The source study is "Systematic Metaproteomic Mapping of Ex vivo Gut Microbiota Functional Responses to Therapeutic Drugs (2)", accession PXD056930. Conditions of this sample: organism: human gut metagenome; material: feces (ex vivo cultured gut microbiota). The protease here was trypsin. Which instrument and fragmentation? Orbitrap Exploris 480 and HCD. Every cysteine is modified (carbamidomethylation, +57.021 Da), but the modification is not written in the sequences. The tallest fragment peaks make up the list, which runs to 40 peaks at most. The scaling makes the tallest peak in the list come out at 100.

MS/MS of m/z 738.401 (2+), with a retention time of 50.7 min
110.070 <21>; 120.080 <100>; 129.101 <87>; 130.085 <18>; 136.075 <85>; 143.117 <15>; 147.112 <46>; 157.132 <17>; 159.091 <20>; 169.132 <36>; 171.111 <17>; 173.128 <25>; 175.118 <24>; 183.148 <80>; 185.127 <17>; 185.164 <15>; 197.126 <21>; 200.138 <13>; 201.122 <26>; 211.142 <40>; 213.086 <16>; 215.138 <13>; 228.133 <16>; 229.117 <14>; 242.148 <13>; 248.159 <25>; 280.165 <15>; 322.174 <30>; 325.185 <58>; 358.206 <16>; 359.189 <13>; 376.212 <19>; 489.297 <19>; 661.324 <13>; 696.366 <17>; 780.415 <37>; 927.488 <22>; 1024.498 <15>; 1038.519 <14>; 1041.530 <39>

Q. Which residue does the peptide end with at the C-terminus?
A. The residue is lysine (K).

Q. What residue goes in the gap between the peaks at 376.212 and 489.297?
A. With a residue mass of 113.084, leucine or isoleucine (L/I) matches the gap of 113.085.

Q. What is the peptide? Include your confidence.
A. (pyro)-QLPLNFYQIQTK, secure, 99%

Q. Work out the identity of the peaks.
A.
F immonium	120.08
y1-H2O	129.10
y1-NH3	130.09
Y immonium	136.08
y1	147.11
LP-CO internal	183.15
a2	197.13
LN-CO internal	200.14
LP internal	211.14
LN internal	228.13
QI internal	242.15
y2	248.16
b3	322.17
PLN internal	325.19
y3-H2O	358.21
y3-NH3	359.19
y3	376.21
y4	489.30
b6	696.37
y6	780.42
y7	927.49
y8-NH3	1024.50
y8	1041.53